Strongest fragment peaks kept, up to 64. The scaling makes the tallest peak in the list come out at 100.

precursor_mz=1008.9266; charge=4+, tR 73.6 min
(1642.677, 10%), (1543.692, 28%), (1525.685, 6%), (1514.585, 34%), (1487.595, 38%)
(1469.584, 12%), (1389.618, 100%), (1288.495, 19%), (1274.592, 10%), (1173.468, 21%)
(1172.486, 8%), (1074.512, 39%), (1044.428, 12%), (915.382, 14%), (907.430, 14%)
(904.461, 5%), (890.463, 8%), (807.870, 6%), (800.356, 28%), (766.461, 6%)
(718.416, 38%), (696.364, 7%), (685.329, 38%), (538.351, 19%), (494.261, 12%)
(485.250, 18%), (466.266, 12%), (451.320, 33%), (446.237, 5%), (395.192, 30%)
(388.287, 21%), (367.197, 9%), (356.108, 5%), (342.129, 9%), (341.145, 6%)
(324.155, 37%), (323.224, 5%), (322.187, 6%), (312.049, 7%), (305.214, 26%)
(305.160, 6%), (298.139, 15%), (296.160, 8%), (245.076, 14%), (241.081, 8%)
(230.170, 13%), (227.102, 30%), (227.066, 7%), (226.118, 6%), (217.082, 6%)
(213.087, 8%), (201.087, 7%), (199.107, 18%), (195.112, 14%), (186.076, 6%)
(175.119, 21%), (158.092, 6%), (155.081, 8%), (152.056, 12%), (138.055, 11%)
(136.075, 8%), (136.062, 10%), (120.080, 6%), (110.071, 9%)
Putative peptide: [+304.2071]-ARADGDS[+79.9663]DAEDPGAPPEAVGAGQPEDEEDDAEYFR
Conf.: 0.99
Modified residues: a TMTpro tag on the N-terminus and phosphorylation on S7 | Elemental formula: C158[13C]7H244N43[15N]2O71P | Mass error: -0.1 ppm | Bond coverage: 14 of 34 | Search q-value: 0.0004 | Residues whose order the peaks leave open: A1-D4, G5-D6, S7-D8, A9-D11, P12-Q23, P24-E25, A31-E32
Ion assignments: 120.080: F immonium, 136.075: Y immonium, 155.081: PG internal, 158.092: y1-NH3+, 175.119: y1+, 195.112: PP internal, 199.107: PE-CO internal, 201.087: AE internal, 213.087: DP internal, 217.082: ED-CO internal, 226.118: QP internal, 227.066: ED-H2O internal, 227.102: PE internal, 245.076: ED internal, 298.139: PEA internal, 305.160: y2-NH3+, 305.214: cleaved tag, 322.187: y2+, 324.155: PPE internal, 341.145: DPGA internal, 342.129: EDP internal, 395.192: APPE internal, 485.250: y3+, 494.261: PPEAV internal, 685.329: y5+, 718.416: b4+, 800.356: y6+, 807.870: b14-H3PO4++, 890.463: b6+, 915.382: y7+, 1044.428: y8+, 1074.512: b8-H3PO4+, 1172.486: b8+, 1173.468: y9+, 1274.592: b10-H3PO4+, 1288.495: y10+, 1389.618: b11-H3PO4+, 1469.584: b11-H2O+, 1487.595: b11+, 1514.585: y12+, 1543.692: b13-H3PO4+

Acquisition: Taxonomy: Mus musculus. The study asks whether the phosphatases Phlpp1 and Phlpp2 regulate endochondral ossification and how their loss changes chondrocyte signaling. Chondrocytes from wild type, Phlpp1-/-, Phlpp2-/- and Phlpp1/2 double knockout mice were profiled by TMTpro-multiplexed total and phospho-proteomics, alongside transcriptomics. Sample conditions: material: chondrocytes; extract: phosphopeptide enriched (Fe-NTA); fraction: 07. Proteolysis was carried out with trypsin. The spectra were recorded on Orbitrap Fusion Lumos.